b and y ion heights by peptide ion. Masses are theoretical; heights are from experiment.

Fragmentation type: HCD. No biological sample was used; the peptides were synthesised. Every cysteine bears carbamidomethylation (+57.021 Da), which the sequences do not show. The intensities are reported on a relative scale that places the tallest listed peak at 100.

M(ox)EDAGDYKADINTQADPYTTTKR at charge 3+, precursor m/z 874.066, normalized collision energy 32
175.119 11 y1
277.085 17 b2
303.214 3 y2
303.682 1 y5++
385.214 2 y6++
392.112 20 b3
404.262 4 y3
433.740 23 y7++
463.149 7 b4
491.254 4 y8++
505.309 6 y4
520.171 2 b5
526.772 1 y9++
556.714 4 b10++
590.801 1 y10++
606.357 14 y5
613.256 1 b11++
635.198 5 b6
641.325 2 y11++
670.277 2 b12++
720.801 2 b13++
754.889 1 y13++
769.420 9 y6
784.830 1 b14++
798.261 2 b7
847.921 1 y15++
866.473 100 y7
911.968 1 y16++
926.356 1 b8
981.500 18 y8
993.500 3 y17++
997.393 2 b9
1052.537 22 y9
1079.524 3 y19++
1112.420 5 b10
1115.043 3 y20++
1172.556 2 y21++
1180.596 7 y10
1225.504 2 b11
1281.643 5 y11
1339.547 2 b12
1395.686 5 y12
1440.595 1 b13
1508.770 1 y13
1623.797 1 y14
1694.834 1 y15
1754.717 1 b16

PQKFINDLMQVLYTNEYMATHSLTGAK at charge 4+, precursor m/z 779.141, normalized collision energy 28
147.113 8 y1
218.150 2 y2
226.119 12 b2
275.171 7 y3
354.214 13 b3
357.201 2 y7++
364.708 2 b6++
376.219 9 y4
407.725 1 y8++
422.222 14 b7++
443.243 4 y9++
478.764 16 b8++
489.303 3 y5
501.282 4 b4
508.577 1 y14+++
508.763 2 y10++
544.284 8 b9++
562.931 2 y15+++
576.335 11 y6
590.295 4 y11++
600.626 3 y16+++
608.313 30 b10++
614.366 7 b5
633.649 1 y17+++
654.816 3 y12++
657.847 26 b11++
676.335 2 y18+++
711.838 18 y13++
713.394 14 y7
714.389 9 b12++
720.015 1 y19+++
728.409 7 b6
762.362 54 y14++
814.442 10 y8
843.436 13 b7
843.893 91 y15++
846.445 2 b14++
885.479 15 y9
900.435 100 y16++
903.466 1 b15++
949.969 46 y17++
956.520 16 b8
963.482 4 y25+++
967.988 2 b16++
1013.999 29 y18++
1016.519 14 y10
1049.519 1 b17++
1079.519 11 y19++
1087.560 14 b9
1179.583 13 y11
1215.619 6 b10
1308.625 3 y12
1314.688 4 b11
1422.668 4 y13
1427.771 1 b12
1523.716 5 y14
1686.779 2 y15

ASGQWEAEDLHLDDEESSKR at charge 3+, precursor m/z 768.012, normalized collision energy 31
159.076 28 b2
175.119 18 y1
216.098 2 b3
303.214 2 y2
344.156 18 b4
390.246 2 y3
477.278 9 y4
530.236 11 b5
539.754 2 y9++
606.321 7 y5
608.284 29 y10++
659.278 3 b6
664.826 25 y11++
722.339 19 y12++
730.315 1 b7
735.363 18 y6
786.860 22 y13++
822.379 86 y14++
850.390 17 y7
886.900 67 y15++
965.417 36 y8
974.385 1 b9
979.940 100 y16++
1043.969 2 y17++
1064.459 4 b19++
1072.480 15 y18++
1078.501 40 y9
1115.996 2 y19++
1215.560 24 y10
1224.528 3 b11
1328.644 5 y11
1443.671 3 y12
1643.751 3 y14

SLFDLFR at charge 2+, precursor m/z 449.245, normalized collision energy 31
175.119 13 y1
201.123 19 b2
322.187 6 y2
348.192 1 b3
349.187 1 y5++
435.271 42 y3
463.219 1 b4
550.298 37 y4
697.367 100 y5
810.451 1 y6

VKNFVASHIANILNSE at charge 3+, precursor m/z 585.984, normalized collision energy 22
148.060 30 y1
228.171 5 b2
235.092 71 y2
342.214 8 b3
349.135 21 y3
442.243 3 b8++
462.219 4 y4
489.282 1 b4
498.785 3 b9++
534.303 3 b10++
575.304 1 y5
588.350 2 b5
591.325 35 b11++
647.867 100 b12++
659.388 1 b6
704.409 75 b13++
707.870 1 y13++
746.420 1 b7
761.430 74 b14++
804.946 23 b15++
883.478 1 b8
1067.600 2 b10
1181.643 2 b11
1294.727 2 b12

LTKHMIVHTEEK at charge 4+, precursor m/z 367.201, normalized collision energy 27
147.113 32 y1
276.155 18 y2
322.156 22 y5++
371.690 19 y6++
451.571 98 y11+++
506.246 31 y4
562.282 100 y9++
855.457 16 y7

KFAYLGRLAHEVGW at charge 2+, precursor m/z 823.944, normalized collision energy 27
205.097 9 y1
262.119 13 y2
276.171 7 b2
347.208 6 b3
361.187 4 y3
490.230 4 y4
510.271 5 b4
579.333 20 b10++
623.355 9 b5
627.289 18 y5
643.854 99 b11++
650.844 2 y11++
680.377 1 b6
686.362 12 y12++
693.388 100 b12++
698.326 5 y6
721.899 50 b13++
759.896 16 y13++
811.410 3 y7
836.478 5 b7
949.562 5 b8
967.511 2 y8
1020.599 18 b9
1024.532 18 y9
1137.616 11 y10
1157.658 11 b10
1286.700 4 b11
1300.680 8 y11
1371.717 9 y12
1518.785 1 y13

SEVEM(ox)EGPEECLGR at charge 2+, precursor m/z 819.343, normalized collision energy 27
175.119 5 y1
217.082 39 b2
232.140 28 y2
316.150 19 b3
345.224 10 y3
430.700 1 y7++
445.193 14 b4
459.211 1 y8++
505.255 22 y4
523.732 2 y9++
592.228 11 b5
597.250 16 y10++
634.298 18 y5
661.771 15 y11++
711.305 23 y12++
721.271 14 b6
763.340 3 y6
778.292 9 b7
860.393 54 y7
917.415 100 y8
1004.388 3 b9
1046.457 48 y9
1133.430 4 b10
1193.493 33 y10
1293.461 1 b11
1322.535 22 y11
1406.545 2 b12
1421.604 6 y12
1463.567 1 b13

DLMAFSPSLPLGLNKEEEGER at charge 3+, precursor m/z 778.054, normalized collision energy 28
175.119 3 y1
229.118 64 b2
360.159 55 b3
431.196 35 b4
490.226 3 y4
495.728 1 y8++
578.264 7 b5
580.781 2 y10++
619.268 2 y5
665.296 6 b6
685.849 30 y12++
742.391 8 y13++
748.311 2 y6
785.907 6 y14++
834.434 100 y15++
876.406 2 y7
877.950 91 y16++
951.484 85 y17++
987.002 63 y18++
990.449 4 y8
1052.523 20 y19++
1160.554 4 y10
1273.638 1 y11
1370.691 22 y12
1483.775 1 y13
1667.860 1 y15

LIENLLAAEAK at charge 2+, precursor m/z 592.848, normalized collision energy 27
147.113 5 y1
218.150 7 y2
227.175 48 b2
347.193 5 y3
356.218 7 b3
418.230 10 y4
470.261 10 b4
479.764 3 y9++
489.267 26 y5
583.345 10 b5
602.351 38 y6
696.429 2 b6
715.435 13 y7
829.478 29 y8
958.520 100 y9
1071.604 8 y10

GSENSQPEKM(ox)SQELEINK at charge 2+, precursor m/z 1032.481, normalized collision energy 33
145.061 6 b2
147.113 25 y1
261.156 100 y2
274.103 6 b3
374.240 44 y3
388.146 20 b4
475.178 29 b5
503.282 30 y4
603.237 11 b6
616.366 17 y5
724.802 16 b13++
731.366 7 y12++
745.409 14 y6
781.344 7 b14++
829.332 9 b8
957.427 6 b9
959.428 19 b17++
960.500 24 y8
1107.535 14 y9
1235.630 11 y10
1461.725 41 y12
1561.680 7 b14
1690.722 12 b15